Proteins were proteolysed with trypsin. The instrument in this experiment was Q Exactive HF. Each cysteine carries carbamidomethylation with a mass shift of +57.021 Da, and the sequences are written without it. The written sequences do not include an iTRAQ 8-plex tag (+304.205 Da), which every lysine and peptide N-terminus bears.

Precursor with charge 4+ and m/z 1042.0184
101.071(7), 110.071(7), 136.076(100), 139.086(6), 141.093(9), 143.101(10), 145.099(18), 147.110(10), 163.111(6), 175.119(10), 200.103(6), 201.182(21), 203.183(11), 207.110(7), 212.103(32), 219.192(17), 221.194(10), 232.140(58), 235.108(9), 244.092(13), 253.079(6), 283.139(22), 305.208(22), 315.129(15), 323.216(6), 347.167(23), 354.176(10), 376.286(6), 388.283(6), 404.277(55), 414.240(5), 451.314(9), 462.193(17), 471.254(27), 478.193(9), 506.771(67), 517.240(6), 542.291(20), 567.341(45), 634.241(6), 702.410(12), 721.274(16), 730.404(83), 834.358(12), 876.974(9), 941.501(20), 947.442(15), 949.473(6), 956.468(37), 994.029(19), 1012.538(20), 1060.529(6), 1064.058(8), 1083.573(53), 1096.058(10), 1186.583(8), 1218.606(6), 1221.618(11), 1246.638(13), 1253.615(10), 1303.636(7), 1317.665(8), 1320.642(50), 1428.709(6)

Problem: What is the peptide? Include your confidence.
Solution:
1. VYYPNAAYAQDVAEDGM(+15.99)PHKPYILLSGDDDGR (99%)

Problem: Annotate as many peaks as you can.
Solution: 101.071: imm. Q, 110.071: imm. H, 136.076: imm. Y, 175.119: y1, 200.103: AQ internal, 207.110: AY-CO internal, 212.103: PN internal, 232.140: y2, 235.108: AY internal, 244.092: QD internal, 283.139: PNA internal, 315.129: AQD internal, 347.167: y3, 354.176: PNAA internal, 376.286: a1, 404.277: b1, 462.193: y4, 478.193: YAQD internal, 517.240: PNAAY internal, 567.341: b2, 634.241: y6, 702.410: a3, 721.274: y7, 730.404: b3, 834.358: y8, 876.974: y13^2, 941.501: b5, 947.442: y9, 994.029: y15^2, 1012.538: b6, 1060.529: y10, 1064.058: y17-CH4SO^2, 1083.573: b7, 1096.058: y17^2, 1221.618: y20-CH4SO^2, 1246.638: b8, 1253.615: y20^2, 1317.665: b9, 1320.642: y12, 1428.709: b10-NH3